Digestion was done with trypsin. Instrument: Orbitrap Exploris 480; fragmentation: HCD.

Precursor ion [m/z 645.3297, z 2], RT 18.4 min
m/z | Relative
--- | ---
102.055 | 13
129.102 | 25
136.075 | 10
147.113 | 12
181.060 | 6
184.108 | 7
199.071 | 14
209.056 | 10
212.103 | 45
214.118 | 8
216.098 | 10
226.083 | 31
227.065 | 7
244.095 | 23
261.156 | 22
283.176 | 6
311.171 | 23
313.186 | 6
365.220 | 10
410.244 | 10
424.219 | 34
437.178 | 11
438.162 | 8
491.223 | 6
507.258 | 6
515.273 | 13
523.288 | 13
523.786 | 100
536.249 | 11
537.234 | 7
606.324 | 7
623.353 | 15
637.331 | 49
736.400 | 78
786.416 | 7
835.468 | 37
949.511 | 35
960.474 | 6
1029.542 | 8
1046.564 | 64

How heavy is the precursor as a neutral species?
1288.645 Da, calculated as (m/z − 1.00728) × 2.

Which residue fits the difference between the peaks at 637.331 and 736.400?
That is a gap of 99.069, so it matches valine (V) (residue mass 99.068).

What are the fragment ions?
y9++ at 523.786; y6+ at 736.400; y9+ at 1046.564; y5+ at 637.331; internal NP at 212.103; y7+ at 835.468; y8+ at 949.511; y3+ at 424.219; b2-H2O+ at 226.083; y1-H2O+ at 129.102; internal PNV at 311.171; b2+ at 244.095; y2+ at 261.156; internal PNVVNV at 623.353; y9-NH3++ at 515.273; y4+ at 523.288; a1+ at 102.055; y1+ at 147.113; b5-H2O+ at 536.249; b4-H2O+ at 437.178; imm Y at 136.075; a2+ at 216.098; internal NV at 214.118; y9-NH3+ at 1029.542; b4-NH3+ at 438.162; internal NP-CO at 184.108; b2-NH3+ at 227.065; b5-NH3+ at 537.234; internal NVV at 313.186; internal NVYN at 491.223

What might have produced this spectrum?
* ENPNVVNVYNK - almost certain, 99%

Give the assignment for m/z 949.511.
Ion y8+ is the peak at m/z 949.511: the last 8 residues (NVVNVYNK), charge 1+.